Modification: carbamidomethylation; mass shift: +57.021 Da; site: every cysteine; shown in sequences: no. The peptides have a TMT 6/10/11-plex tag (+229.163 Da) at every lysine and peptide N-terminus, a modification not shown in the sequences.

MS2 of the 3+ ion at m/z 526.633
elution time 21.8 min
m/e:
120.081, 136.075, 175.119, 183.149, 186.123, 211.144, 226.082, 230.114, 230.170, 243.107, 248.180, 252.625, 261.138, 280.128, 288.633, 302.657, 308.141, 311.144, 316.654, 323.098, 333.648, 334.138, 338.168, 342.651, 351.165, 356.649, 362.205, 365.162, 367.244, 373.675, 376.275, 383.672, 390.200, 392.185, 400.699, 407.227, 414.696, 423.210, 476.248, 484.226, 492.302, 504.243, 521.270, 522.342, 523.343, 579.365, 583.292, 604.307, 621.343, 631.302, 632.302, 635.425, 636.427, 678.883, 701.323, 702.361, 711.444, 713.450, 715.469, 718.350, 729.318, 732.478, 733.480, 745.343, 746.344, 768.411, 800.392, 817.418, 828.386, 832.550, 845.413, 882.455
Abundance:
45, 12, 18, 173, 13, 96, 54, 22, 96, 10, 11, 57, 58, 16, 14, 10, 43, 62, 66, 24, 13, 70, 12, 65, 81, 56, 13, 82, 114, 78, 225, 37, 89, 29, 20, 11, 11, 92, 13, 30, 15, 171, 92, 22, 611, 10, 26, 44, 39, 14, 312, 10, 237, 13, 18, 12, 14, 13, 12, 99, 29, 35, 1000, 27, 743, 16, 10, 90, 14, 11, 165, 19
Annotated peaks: [(376.275, "y1 +K"), (523.343, "y2 +F"), (636.427, "y3 +L"), (733.480, "y4 +P"), (367.244, "y4 2+"), (832.550, "y5 +V"), (390.200, "b1 +C"), (504.243, "b2 +N"), (632.302, "b3 +Q"), (746.344, "b4 +N"), (845.413, "b5 +V"), (715.469, "y4-H2O"), (729.318, "b4-NH3"), (828.386, "b5-NH3"), (362.205, "a1"), (476.248, "a2"), (604.307, "a3"), (718.350, "a4"), (817.418, "a5"), (183.149, "internal PL-CO"), (211.144, "internal PL"), (243.107, "internal NQ"), (120.081, "imm. F"), (230.170, "intact tag")]
Possible identities:
  CNQNVPLFK (confidence 0.99)
Molecular formula: C65[13C]8H118N16[15N]2O18S | Monoisotopic mass: 1576.8801 Da | From protein: Metalloendopeptidase-like protein (CTHT_0036690, G0S7K9) | Residues: 265-273 | Observed mass: 1576.877 Da | Order taken from the database: none

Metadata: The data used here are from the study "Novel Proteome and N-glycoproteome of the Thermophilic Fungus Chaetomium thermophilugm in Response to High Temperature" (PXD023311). The sample is from Thermochaetoides thermophila. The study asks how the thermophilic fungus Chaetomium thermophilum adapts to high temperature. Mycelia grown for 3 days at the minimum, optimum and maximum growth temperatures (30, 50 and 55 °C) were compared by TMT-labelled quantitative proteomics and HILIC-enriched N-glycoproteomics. Recorded for this sample: strain: CGMCC 3.17990; material: mycelium; medium: CCM medium; time: 3 days growth; temperature: 30, 50 and 55 °C mixed in one TMT set; fraction: 2. The digesting enzyme was trypsin. The spectra come from Q Exactive Plus, and fragmentation was by HCD.